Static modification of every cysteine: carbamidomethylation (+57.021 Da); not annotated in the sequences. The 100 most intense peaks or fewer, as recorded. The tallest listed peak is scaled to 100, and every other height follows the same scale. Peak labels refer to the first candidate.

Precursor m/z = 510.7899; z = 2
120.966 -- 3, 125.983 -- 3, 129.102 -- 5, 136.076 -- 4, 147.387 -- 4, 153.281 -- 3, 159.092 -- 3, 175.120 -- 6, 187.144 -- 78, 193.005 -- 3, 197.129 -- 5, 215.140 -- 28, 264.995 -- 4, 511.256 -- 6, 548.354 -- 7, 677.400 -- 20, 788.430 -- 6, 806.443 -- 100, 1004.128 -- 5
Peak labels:
| m/z | ion |
|---|---|
| 175.120 | y(1)+ +R |
| 548.354 | y(4)+ +LFL |
| 677.400 | y(5)+ +E |
| 806.443 | y(6)+ +E |
| 215.140 | b(2)+ +TL |
| 788.430 | y(6)-H2O+ |
| 197.129 | b(2)-H2O+ |
| 187.144 | a(2)+ |
Rank 1: TLEELFLR (confidence 98%)
Modifications: none
Elemental formula: C47H77N11O14
Monoisotopic mass: 1019.5651 Da
Precursor mass error: +0.1 ppm
Explained intensity: 85%
Backbone bonds with an ion: 4 of 7
Residues whose order the peaks leave open: T1-L2, L5-L7

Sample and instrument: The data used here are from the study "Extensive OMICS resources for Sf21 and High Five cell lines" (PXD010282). Species in the dataset: Spodoptera frugiperda and Trichoplusia ni. Sample conditions: strain: High Five; material: cells; extract: tryptic peptides, high pH reversed-phase prefractionated; method: MaxQuant Andromeda peak list, HCD FTMS. Proteins were cut into peptides with trypsin. The software merged each recognised isotope cluster into one peak at charge 1.